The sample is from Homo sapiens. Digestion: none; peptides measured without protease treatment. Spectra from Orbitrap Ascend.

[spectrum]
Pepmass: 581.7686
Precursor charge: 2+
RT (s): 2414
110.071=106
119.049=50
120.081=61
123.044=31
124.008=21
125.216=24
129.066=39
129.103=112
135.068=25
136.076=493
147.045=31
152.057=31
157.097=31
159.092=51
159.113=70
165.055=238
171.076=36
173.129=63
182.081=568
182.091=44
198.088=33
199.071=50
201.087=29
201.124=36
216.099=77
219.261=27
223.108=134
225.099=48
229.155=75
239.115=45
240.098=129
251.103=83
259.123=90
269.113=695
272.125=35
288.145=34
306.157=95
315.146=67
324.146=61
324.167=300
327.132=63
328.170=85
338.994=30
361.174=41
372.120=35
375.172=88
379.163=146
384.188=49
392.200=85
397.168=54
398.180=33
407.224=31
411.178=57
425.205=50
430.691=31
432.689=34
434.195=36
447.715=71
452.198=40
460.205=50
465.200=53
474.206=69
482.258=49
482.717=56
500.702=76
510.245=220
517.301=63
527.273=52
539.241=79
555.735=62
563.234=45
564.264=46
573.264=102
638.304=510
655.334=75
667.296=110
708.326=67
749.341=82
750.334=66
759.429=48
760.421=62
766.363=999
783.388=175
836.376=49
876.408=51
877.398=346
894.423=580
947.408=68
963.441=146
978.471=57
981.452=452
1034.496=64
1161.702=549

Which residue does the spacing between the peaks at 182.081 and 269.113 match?
The peaks are 87.032 apart, matching serine (S) with residue mass 87.032.

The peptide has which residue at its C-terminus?
Residue: tyrosine (Y).

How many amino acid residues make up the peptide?
9 residues.

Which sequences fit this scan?
VSHWQQQSY
Certainty: 0.99
Not ruled out: none found

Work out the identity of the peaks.
766.363: b_6, 269.113: y_2, 894.423: b_7, 182.081: y_1, 638.304: b_5, 136.076: imm Y, 981.452: b_8, 877.398: b_7-NH3, 324.167: b_3, 510.245: b_4, 963.441: b_8-H2O, 379.163: y_3-H2O, 110.071: imm H, 306.157: b_3-H2O, 375.172: b_6-NH3²⁺, 251.103: y_2-H2O, 749.341: b_6-NH3, 216.099: int QS, 447.715: b_7²⁺, 159.113: a_2, 315.146: int WQ, 324.146: int HW, 411.178: int SHW, 482.717: b_8-NH3²⁺, 397.168: y_3, 876.408: b_7-H2O, 159.092: imm W, 225.099: int SH, 198.088: int QS-H2O

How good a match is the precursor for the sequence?
Error +2.0 ppm vs. calculated m/z 581.7674.

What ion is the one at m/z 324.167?
Identity of m/z 324.167: b_3 - the first 3 residues (VSH), charge 1+.